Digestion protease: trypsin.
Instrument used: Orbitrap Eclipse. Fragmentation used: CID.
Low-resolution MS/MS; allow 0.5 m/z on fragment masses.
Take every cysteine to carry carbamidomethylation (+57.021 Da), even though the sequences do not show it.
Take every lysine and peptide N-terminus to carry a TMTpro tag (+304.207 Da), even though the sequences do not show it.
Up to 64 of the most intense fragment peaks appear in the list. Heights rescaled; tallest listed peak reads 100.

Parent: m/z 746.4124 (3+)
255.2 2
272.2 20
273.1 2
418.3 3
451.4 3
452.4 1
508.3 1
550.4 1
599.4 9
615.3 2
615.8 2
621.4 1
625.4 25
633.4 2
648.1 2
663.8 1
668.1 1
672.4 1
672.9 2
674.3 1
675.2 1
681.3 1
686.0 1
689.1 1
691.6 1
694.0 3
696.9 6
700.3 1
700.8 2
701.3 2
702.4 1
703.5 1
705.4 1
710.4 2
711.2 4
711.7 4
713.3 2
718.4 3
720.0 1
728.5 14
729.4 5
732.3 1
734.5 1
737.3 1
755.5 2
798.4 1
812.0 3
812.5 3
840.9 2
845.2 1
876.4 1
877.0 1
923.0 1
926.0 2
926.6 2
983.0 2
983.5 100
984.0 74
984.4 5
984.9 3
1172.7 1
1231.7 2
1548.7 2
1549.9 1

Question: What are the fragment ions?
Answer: y2 272.2, y5 615.3, y6 728.5, y12++ 696.9, b1 418.3, b11++ 755.5, b12++ 812.0, b15++ 983.5, y6-H2O 710.4, y6 isotope 729.4

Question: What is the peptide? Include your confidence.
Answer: IPGSWLVDLSHIEVDPR
Confidence: secure

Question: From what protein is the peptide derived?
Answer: HTH cro/C1-type domain-containing protein (KY5_0002, A0A291QN87), residues 442 to 458.

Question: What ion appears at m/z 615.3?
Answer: m/z 615.3 = y5; the last 5 residues (EVDPR), charge 1+.